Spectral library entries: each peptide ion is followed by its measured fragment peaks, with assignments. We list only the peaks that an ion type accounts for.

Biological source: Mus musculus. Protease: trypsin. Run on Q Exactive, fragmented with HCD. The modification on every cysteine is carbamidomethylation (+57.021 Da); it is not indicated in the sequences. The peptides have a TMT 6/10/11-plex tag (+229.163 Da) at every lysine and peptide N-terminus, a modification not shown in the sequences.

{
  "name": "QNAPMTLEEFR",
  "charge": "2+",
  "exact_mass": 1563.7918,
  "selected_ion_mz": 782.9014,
  "m_z": [102.055, 120.081, 158.092, 175.119, 230.170, 305.160, 322.187, 330.147, 330.233, 358.228, 451.230, 472.271, 515.313, 543.308, 771.400, 872.449, 1022.495, 1093.534, 1114.576, 1207.573],
  "relInt": [90, 218, 148, 367, 1000, 88, 467, 78, 199, 263, 94, 283, 173, 287, 125, 143, 250, 89, 74, 173],
  "ion": ["E immonium", "F immonium", "y_1-NH3", "y_1", "cleaved tag", "y_2-NH3", "y_2", "int. PMT", "a_1", "b_1", "y_3", "b_2", "a_3", "b_3", "b_5", "b_6", "y_8", "y_9", "b_8", "y_10"]
}
ID confidence: 99%

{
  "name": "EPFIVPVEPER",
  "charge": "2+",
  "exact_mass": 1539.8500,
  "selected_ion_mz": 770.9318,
  "m_z": [120.081, 169.133, 175.119, 197.128, 217.133, 227.102, 230.170, 245.128, 326.170, 331.217, 358.211, 359.212, 384.187, 401.213, 456.264, 575.337, 603.332, 688.421, 709.350, 716.416, 726.376, 815.484, 825.444, 938.530, 1085.596, 1182.649],
  "relInt": [66, 77, 482, 81, 90, 102, 1000, 249, 105, 597, 224, 875, 266, 530, 65, 80, 199, 137, 85, 361, 315, 300, 144, 94, 64, 845],
  "ion": ["F immonium", "int. VP-CO", "y_1", "int. VP", "int. PF-CO", "int. EP", "cleaved tag", "int. PF", "int. PVE", "a_1", "int. PFI", "b_1", "y_3-NH3", "y_3", "b_2", "a_3", "b_3", "a_4", "y_6-NH3", "b_4", "y_6", "b_5", "y_7", "y_8", "y_9", "y_10"]
}
ID confidence: 99%

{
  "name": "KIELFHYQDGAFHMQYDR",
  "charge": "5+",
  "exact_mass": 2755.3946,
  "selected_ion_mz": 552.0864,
  "m_z": [101.071, 104.053, 110.072, 120.081, 136.076, 158.092, 175.119, 230.170, 244.093, 273.119, 285.134, 409.593, 415.280, 425.186, 453.209, 471.823, 506.634, 544.975, 545.356, 563.255, 563.983, 581.267, 587.662, 613.886, 675.782, 695.418, 712.307, 849.366, 880.988, 942.638, 1089.707],
  "relInt": [27, 43, 1000, 259, 272, 23, 153, 55, 28, 23, 21, 29, 167, 46, 60, 175, 20, 40, 195, 20, 91, 93, 33, 94, 28, 21, 139, 43, 22, 21, 30],
  "ion": ["Q immonium", "M immonium", "H immonium", "F immonium", "Y immonium", "y_1-NH3", "y_1", "cleaved tag", "int. QD", "y_2-NH3", "int. FH", "b_6+++", "b_3++", "y_6++", "y_3", "b_4++", "b_8+++", "b_9+++", "b_5++", "y_4-H2O", "b_10+++", "y_4", "b_11+++", "b_6++", "y_11-NH3++", "b_7++", "y_5", "y_6", "b_11++", "b_4", "b_5"]
}
ID confidence: 99%

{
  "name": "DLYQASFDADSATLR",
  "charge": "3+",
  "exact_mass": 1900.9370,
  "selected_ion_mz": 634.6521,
  "m_z": [101.071, 120.081, 136.075, 158.092, 159.076, 175.119, 207.113, 230.170, 235.107, 263.102, 345.196, 430.285, 458.281, 460.285, 547.319, 593.349, 621.343, 662.344, 721.406, 733.381, 749.402, 820.438, 848.407, 889.460, 907.470, 995.477, 1082.510],
  "relInt": [338, 1000, 891, 101, 102, 430, 217, 720, 84, 117, 354, 110, 776, 105, 486, 112, 701, 203, 102, 268, 387, 138, 314, 135, 88, 133, 111],
  "ion": ["Q immonium", "F immonium", "Y immonium", "y_1-NH3", "int. AS", "y_1", "int. SF-CO", "cleaved tag", "int. SF", "int. FD", "b_1", "a_2", "b_2", "y_4", "y_5", "a_3", "b_3", "y_6", "a_4", "y_7", "b_4", "b_5", "y_8", "b_6-H2O", "b_6", "y_9", "y_10"]
}
ID confidence: 99%

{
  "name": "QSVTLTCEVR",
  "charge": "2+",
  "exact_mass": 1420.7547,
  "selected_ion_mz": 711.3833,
  "m_z": [112.087, 133.043, 158.092, 175.119, 230.170, 274.187, 330.233, 358.229, 445.261, 544.328, 617.381, 645.377, 758.463, 859.507, 878.435, 1064.538, 1148.582],
  "relInt": [89, 225, 206, 673, 1000, 466, 171, 251, 140, 137, 115, 228, 149, 146, 117, 263, 168],
  "ion": ["R-NH3 immonium", "C(cam) immonium", "y_1-NH3", "y_1", "cleaved tag", "y_2", "a_1", "b_1", "b_2", "b_3", "a_4", "b_4", "b_5", "b_6", "y_7", "y_9", "b_8"]
}
ID confidence: 99%